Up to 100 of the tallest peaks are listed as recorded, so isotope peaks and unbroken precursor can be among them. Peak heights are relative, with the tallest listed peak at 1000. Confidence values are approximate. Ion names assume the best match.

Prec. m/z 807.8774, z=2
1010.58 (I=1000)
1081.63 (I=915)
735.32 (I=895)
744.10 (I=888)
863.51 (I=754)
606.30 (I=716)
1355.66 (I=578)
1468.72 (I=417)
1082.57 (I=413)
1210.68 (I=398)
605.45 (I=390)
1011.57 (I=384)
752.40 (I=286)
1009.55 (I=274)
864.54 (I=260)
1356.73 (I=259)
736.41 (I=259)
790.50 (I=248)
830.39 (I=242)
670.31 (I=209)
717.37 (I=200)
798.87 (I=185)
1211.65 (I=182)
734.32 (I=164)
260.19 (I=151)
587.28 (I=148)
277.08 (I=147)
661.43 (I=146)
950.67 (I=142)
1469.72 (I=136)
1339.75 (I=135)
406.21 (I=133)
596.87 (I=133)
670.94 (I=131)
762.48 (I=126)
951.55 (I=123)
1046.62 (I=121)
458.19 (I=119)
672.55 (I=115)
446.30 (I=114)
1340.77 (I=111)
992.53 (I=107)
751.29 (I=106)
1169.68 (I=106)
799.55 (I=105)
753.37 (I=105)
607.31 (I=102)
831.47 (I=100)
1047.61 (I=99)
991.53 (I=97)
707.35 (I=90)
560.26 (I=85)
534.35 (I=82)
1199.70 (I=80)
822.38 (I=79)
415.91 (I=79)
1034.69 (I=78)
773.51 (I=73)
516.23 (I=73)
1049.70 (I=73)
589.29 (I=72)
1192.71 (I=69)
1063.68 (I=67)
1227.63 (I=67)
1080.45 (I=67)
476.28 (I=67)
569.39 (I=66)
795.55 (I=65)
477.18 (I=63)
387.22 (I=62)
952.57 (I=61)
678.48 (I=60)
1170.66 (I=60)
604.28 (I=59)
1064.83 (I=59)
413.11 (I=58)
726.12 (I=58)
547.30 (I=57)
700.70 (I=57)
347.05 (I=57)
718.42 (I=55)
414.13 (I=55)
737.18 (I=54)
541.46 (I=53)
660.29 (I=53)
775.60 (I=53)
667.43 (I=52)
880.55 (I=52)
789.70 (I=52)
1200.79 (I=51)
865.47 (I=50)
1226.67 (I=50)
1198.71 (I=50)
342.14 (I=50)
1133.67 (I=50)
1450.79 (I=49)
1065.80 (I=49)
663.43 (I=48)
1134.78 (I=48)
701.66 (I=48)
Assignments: 260.19 (y(2)+); 446.30 (y(4)+); 606.30 (y(5)+); 735.32 (y(6)+); 863.51 (y(7)+); 1010.58 (y(8)+); 1081.63 (y(9)+); 541.46 (y(9)++); 1210.68 (y(10)+); 1339.75 (y(11)+); 744.10 (y(12)++); 534.35 (b(5)+); 605.45 (b(6)+); 752.40 (b(7)+); 880.55 (b(8)+); 1009.55 (b(9)+); 1169.68 (b(10)+); 1226.67 (b(11)+); 1355.66 (b(12)+); 1468.72 (b(13)+); 589.29 (y(5)-NH3+); 717.37 (y(6)-H2O+); 1063.68 (y(9)-H2O+); 1192.71 (y(10)-H2O+); 596.87 (y(10)-H2O++); 661.43 (y(11)-H2O++); 387.22 (b(4)-H2O+); 516.23 (b(5)-H2O+); 587.28 (b(6)-H2O+); 734.32 (b(7)-H2O+); 991.53 (b(9)-H2O+); 1450.79 (b(13)-H2O+); 992.53 (b(9)-NH3+ or y(8)-H2O+); 798.87 (precursor-H2O++); 607.31 (y(5)+ M+1); 736.41 (y(6)+ M+1); 753.37 (b(7)+ M+1); 864.54 (y(7)+ M+1); 1011.57 (y(8)+ M+1); 1082.57 (y(9)+ M+1); 1170.66 (b(10)+ M+1); 1211.65 (y(10)+ M+1); 1340.77 (y(11)+ M+1); 1356.73 (b(12)+ M+1)
Best hit: GAFEEAFKEC(+57.02)GEIK
Probability: 0.99
PTMs: carbamidomethylation on C10
Elemental formula: C71H107N17O24S
Precursor error: +0.4 ppm
Share of listed intensity explained: 71%
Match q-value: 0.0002
From protein: RRM domain-containing protein (CHLRE_06g275100v5, A0A2K3DNK6)
Order taken from the database: G1-A2

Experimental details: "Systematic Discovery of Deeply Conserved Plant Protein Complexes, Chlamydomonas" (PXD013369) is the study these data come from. Species of origin: Chlamydomonas reinhardtii. Recorded for this sample: run type: fraction series; strain: UTEX 2337 (cell wall-less); material: whole cells; extract: nuclear extract (CelLytic PN kit); method: size exclusion fractionation (BioSep-SEC-s4000), Orbitrap Fusion; fraction: 27. The digest was prepared with trypsin. Low-resolution MS/MS; allow 0.5 m/z on fragment masses.